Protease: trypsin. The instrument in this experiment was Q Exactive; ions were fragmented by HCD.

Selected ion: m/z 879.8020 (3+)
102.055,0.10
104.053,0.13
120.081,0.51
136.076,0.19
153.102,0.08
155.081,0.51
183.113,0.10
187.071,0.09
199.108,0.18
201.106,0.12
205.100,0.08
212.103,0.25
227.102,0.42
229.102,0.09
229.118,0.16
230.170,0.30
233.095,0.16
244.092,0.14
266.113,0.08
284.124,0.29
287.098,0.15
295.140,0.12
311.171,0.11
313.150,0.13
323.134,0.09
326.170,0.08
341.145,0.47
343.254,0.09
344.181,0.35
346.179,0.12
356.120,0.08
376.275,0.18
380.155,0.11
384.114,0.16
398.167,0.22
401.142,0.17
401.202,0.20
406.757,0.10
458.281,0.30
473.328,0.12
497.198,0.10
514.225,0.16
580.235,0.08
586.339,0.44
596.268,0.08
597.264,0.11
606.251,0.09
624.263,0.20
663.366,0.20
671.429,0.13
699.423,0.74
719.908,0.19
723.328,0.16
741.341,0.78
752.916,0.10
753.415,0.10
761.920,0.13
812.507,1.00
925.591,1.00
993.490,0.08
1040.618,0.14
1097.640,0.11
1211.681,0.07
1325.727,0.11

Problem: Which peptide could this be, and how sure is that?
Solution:
1. (tmt)-LDQILLN(deam)GNNITMLIPGGEGPEV (confidence 0.99)

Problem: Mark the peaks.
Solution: E immonium 102.055 | M immonium 104.053 | int PG 155.081 | int GE 187.071 | int PE-CO 199.108 | int TM-CO 205.100 | int PGG 212.103 | int PE 227.102 | y2-H2O+ 229.118 | whole tag 230.170 | int TM 233.095 | int DQ 244.092 | int EGP-H2O 266.113 | int EGP 284.124 | int N(deam)GN 287.098 | y3-H2O+ 326.170 | int PGGE 341.145 | b1+ 343.254 | y3+ 344.181 | int ITM 346.179 | int PGGEG 398.167 | int N(deam)GNN 401.142 | y4+ 401.202 | b2+ 458.281 | b3+ 586.339 | a4+ 671.429 | b4+ 699.423 | y8-H2O+ 723.328 | y8+ 741.341 | b5+ 812.507 | b6+ 925.591 | b7+ 1040.618 | b8+ 1097.640 | b9+ 1211.681 | b10+ 1325.727

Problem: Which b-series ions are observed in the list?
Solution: b1, b2, b3, b4, b5, b6, b7, b8, b9 and b10.

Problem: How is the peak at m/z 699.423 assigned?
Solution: The peak at m/z 699.423 is b4+: the first 4 residues (LDQI), charge 1+.